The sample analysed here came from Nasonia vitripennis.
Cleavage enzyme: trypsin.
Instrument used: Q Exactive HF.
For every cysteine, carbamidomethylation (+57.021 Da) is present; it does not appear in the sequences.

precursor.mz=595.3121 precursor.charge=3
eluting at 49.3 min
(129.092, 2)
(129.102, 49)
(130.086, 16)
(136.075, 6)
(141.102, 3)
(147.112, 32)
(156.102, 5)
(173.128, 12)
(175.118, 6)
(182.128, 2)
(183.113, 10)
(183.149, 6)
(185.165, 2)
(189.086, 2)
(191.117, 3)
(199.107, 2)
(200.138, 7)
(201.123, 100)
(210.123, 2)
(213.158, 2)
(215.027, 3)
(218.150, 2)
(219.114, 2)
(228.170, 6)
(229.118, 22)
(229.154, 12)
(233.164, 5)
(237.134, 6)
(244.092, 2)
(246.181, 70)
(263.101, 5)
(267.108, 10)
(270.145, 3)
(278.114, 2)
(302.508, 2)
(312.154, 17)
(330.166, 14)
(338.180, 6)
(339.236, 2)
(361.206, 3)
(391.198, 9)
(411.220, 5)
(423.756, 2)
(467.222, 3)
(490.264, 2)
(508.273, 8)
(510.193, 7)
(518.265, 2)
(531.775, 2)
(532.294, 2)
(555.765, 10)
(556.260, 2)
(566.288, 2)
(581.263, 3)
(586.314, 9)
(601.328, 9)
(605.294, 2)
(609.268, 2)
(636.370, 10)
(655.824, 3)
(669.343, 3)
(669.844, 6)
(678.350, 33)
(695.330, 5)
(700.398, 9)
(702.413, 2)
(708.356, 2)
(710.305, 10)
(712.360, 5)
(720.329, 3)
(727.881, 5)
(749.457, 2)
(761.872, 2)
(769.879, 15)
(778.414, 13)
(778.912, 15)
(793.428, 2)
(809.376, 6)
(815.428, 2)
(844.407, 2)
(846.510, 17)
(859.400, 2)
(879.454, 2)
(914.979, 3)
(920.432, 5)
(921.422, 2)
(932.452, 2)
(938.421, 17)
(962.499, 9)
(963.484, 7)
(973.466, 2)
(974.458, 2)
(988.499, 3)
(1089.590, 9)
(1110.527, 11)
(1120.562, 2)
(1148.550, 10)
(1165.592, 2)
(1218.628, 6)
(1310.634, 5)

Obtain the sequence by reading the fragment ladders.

Charge 3+ and m/z 595.3121 put the neutral mass of the precursor at 1782.914 Da.

The y-ion series, read from the C-terminus, with a start of 19.018 (water plus a proton):
y1 147.112: +128.094 = K
y2 246.181: +99.069 = V
y3 361.206: +115.025 = D
y4 508.273: +147.067 = F
y5 636.370: +128.097 = K
y6 749.457: +113.087 = L/I
y7 846.510: +97.053 = P
y9 1089.590: +243.080 = a mass that would fit D + Q, or E + N
y10 1218.628: +129.038 = E
Remainder from the last y ion to MH+: 565.29 = a gap of unknown composition

b series | from N-terminus | start H+ (1.007):
b2 229.118: +228.111 = a mass that would fit D + L/I, or E + V, or M + P
b3 330.166: +101.048 = T
b5 566.288: +236.122 = a mass that would fit H + V
b6 695.330: +129.042 = E
b7 809.376: +114.046 = N
b8 938.421: +129.045 = E
b10 1148.550: +210.129 = a mass that would fit L/I + P

Putting the steps together: [228.111]T[236.122]ENEPLKFDVK. This is not a full sequence. Any L could be I.

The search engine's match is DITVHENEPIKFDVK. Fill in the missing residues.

228.111 Da is DI, whose residues add up to 228.111.
236.122 Da is VH, whose residues add up to 236.127.
Calculated mass 1782.915 Da; observed 1782.914 Da.

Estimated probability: 0.99
Ion assignments:
y1 147.112
y2 246.181
y3 361.206
y4 508.273
y5 636.370
y6 749.457
y7 846.510
y7(2+) 423.756
y9 1089.590
y10 1218.628
y11(2+) 678.350
y12(2+) 727.881
y13(2+) 778.414
b2 229.118
b3 330.166
b5 566.288
b6 695.330
b7 809.376
b8 938.421
b10 1148.550
b12(2+) 712.360
b13(2+) 769.879
y1-H2O 129.102
y1-NH3 130.086
y2-H2O 228.170
y2-NH3 229.154
y4-H2O 490.264
y11-H2O(2+) 669.343
y11-NH3(2+) 669.844
b3-H2O 312.154
b4-H2O 411.220
a2 201.123
a10 1120.562
int(VH) 237.134
int(EN) 244.092
int(FD) 263.101
int(HE) 267.108
int(TVH) 338.180
int(PIK) 339.236
int(KFD) 391.198
int(TVHE) 467.222
int(HENE) 510.193
int(PIKFD) 601.328
int(PIKFDV) 700.398
y13(2+) isotope 778.912